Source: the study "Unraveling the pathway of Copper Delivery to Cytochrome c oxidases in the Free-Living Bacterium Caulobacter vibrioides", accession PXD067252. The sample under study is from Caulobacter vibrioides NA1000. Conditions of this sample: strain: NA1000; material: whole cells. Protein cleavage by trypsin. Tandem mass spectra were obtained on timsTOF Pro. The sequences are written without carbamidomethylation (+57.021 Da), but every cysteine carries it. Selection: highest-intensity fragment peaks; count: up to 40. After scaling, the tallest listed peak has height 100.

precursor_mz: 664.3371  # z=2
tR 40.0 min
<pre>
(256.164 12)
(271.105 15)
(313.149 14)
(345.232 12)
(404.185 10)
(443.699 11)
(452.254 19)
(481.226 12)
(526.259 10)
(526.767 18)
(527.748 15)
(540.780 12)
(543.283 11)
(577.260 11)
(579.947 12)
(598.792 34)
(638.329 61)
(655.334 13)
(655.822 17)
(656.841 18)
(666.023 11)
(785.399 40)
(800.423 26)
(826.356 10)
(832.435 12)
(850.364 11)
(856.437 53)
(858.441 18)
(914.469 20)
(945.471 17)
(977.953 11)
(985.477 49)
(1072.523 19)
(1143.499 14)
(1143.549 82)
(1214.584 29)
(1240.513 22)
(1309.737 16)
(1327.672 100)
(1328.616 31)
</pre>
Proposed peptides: {"IAASEAFWFASK": "secure, 99%"}
Modifications: none | Formula: C64H90N14O17 | Calculated mass: 1326.6608 Da | Mass error: -0.9 ppm | Share of listed intensity explained: 61% | Bond coverage: 8 of 11 | Protein match: Acyl-CoA dehydrogenase, short-chain specific (CCNA_02564, A0A0H3CA38) | Location: 309-320 | Species: Caulobacter vibrioides
Peak assignments:
- 452.254: y4
- 638.329: y5
- 785.399: y6
- 856.437: y7
- 985.477: y8
- 1072.523: y9
- 1143.549: y10
- 1214.584: y11
- 256.164: b3
- 543.283: b6
- 527.748: y9-18(2+)
- 598.792: y11-18(2+)
- 655.334: prec-18(2+)
- 655.822: prec-17(2+)
- 1327.672: prec
- 481.226: int. FWF